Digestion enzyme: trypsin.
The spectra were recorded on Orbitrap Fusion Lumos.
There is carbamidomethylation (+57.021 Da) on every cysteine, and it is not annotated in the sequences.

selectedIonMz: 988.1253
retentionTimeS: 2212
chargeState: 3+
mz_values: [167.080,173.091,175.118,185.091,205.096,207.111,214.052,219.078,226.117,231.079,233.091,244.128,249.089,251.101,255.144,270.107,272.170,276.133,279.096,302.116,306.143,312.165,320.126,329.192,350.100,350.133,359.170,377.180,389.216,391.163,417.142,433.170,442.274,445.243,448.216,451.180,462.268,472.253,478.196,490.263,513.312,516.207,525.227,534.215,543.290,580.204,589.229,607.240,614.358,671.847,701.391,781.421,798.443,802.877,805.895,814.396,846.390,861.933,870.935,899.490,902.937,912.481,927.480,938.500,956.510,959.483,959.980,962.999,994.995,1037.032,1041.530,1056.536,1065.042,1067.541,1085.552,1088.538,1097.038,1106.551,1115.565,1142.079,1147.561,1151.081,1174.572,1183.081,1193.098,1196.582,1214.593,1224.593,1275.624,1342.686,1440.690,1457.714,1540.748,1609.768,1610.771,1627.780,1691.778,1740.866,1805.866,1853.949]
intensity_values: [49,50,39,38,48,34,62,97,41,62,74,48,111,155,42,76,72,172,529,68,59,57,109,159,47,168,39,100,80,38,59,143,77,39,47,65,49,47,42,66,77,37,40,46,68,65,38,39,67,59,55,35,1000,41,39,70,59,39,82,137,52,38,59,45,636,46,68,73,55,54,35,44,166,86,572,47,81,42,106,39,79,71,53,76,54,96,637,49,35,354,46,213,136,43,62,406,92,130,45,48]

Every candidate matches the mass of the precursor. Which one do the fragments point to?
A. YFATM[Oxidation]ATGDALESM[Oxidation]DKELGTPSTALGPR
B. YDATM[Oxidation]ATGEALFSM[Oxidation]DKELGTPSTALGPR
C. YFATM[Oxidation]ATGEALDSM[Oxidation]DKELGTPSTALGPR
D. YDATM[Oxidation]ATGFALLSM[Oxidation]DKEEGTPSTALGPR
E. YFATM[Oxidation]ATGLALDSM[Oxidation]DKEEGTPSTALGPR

D = YDATM[Oxidation]ATGFALLSM[Oxidation]DKEEGTPSTALGPR.

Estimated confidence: near certain, 99%
Annotated peaks: int PS-H2O = 167.080; int AT = 173.091; y1 = 175.118; int PS = 185.091; int GF = 205.096; int M[Oxidation]A = 219.078; int TM[Oxidation]-H2O = 231.079; int DK = 244.128; int TM[Oxidation] = 249.089; a2 = 251.101; y2-NH3 = 255.144; y2 = 272.170; int GFA = 276.133; b2 = 279.096; int ATM[Oxidation]-H2O = 302.116; int TGF = 306.143; y3-NH3 = 312.165; int ATM[Oxidation] = 320.126; y3 = 329.192; int SM[Oxidation]D = 350.100; b3 = 350.133; int ATGF = 377.180; int GFAL = 389.216; int M[Oxidation]DK = 391.163; b4-H2O = 433.170; y4 = 442.274; b4 = 451.180; int SM[Oxidation]DK = 478.196; y5 = 513.312; b5-CH4SO = 534.215; b5-H2O = 580.204; y6 = 614.358; y13 2+ = 671.847; y7 = 701.391; y8-NH3 = 781.421; y8 = 798.443; y15 2+ = 802.877; y16-CH4SO 2+ = 814.396; y16 2+ = 846.390; y17-CH4SO 2+ = 870.935; y9 = 899.490; y17 2+ = 902.937; y18-CH4SO 2+ = 927.480; y10-H2O = 938.500; y10 = 956.510; y18 2+ = 959.483; y18 2+ M+1 = 959.980; y19-CH4SO 2+ = 962.999; y19 2+ = 994.995; y21-CH4SO 2+ = 1065.042; y11-H2O = 1067.541; y11 = 1085.552; y21 2+ = 1097.038; y22-CH4SO 2+ = 1115.565; y22 2+ = 1147.561; y23-CH4SO 2+ = 1151.081; y23-NH3 2+ = 1174.572; y23 2+ = 1183.081; y12-H2O = 1196.582; y12 = 1214.593; y13 = 1342.686; y14-NH3 = 1440.690; y14 = 1457.714; y15-CH4SO = 1540.748; y16-CH4SO = 1627.780; y16 = 1691.778; y17-CH4SO = 1740.866; y18-CH4SO = 1853.949